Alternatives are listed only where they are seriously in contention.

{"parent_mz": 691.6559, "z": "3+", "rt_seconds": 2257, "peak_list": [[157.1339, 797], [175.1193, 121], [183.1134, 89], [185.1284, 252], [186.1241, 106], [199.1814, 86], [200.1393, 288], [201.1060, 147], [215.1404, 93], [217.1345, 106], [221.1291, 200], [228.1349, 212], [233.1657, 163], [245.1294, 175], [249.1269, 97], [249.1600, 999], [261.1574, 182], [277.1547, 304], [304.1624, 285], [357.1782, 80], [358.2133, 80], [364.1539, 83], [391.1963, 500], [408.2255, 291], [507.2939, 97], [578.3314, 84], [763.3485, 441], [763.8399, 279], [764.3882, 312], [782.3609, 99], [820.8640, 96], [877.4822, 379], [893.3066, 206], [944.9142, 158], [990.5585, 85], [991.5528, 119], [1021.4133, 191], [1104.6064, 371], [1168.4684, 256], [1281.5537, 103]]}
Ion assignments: 175.1193: y1, 304.1624: y2, 893.3066: y7, 1021.4133: y8, 1168.4684: y9, 1281.5537: y10, 763.3485: y12++, 820.8640: y13++, 944.9142: y15++, 185.1284: b2, 157.1339: a2, 358.2133: int. PFL, 391.1963: int. FKD, 408.2255: int. FLF
Interpretation: AITFDPFLFKDDEDDER
Confidence: almost certain
PTMs: none | Theoretical neutral mass: 2071.9375 Da | Share of listed intensity explained: 42% | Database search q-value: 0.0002 | Order not shown by the fragments: A1-I2, T3-F4, P6-F7, D11-D15

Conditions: Sample conditions: organism: Plasmodium falciparum; strain: NF54; extract: streptavidin pull-down of biotinylated proteins; method: nanoLC-MS/MS Orbitrap Exploris 480 DDA positive mode. Digestion was done with trypsin. Fragmentation by HCD.